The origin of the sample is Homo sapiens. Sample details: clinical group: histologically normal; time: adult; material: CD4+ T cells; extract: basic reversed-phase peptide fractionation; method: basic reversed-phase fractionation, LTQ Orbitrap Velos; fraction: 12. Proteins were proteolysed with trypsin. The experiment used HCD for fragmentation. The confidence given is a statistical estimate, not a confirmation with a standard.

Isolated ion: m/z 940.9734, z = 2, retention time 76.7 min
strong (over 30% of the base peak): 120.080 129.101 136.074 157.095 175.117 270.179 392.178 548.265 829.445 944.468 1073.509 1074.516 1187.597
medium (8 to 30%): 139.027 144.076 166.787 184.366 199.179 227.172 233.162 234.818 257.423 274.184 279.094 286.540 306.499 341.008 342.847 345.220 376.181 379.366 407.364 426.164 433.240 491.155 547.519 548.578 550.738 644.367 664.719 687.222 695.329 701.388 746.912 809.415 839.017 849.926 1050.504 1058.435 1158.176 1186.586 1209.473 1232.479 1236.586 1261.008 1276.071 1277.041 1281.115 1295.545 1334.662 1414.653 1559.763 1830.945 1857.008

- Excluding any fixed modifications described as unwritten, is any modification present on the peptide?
  Yes: carbamylation on the N-terminus.

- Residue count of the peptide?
  16 residues in total.

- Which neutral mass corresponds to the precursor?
  Subtract 1.00728 from the m/z and multiply the result by 2: 1879.932 Da.

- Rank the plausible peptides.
  1. (+43.01)-LIYDFIEDQGGLEAVR	secure, 99%

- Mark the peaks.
  270.179 b2, 157.095 b1, 129.101 a1, 175.117 y1, 392.178 int IYD, 1074.516 y10 13C, 1073.509 y10, 829.445 y8, 120.080 immonium F, 548.265 b4, 136.074 immonium Y, 944.468 y9, 279.094 int YD, 345.220 y3, 701.388 y7, 1186.586 y11, 274.184 y2, 426.164 int YDF, 433.240 b3, 644.367 y6, 695.329 b5, 376.181 int DFI

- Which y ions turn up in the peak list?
  y1, y2, y3, y6, y7, y8, y9, y10 and y11.

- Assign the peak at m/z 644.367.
  It is y6 at m/z 644.367: the last 6 residues (GLEAVR), charge 1+.

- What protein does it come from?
  Actin nucleation-promoting factor WAS (WAS, P42768), residues 289 to 304.

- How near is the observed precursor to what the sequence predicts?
  Error +0.3 ppm vs. calculated m/z 940.9731.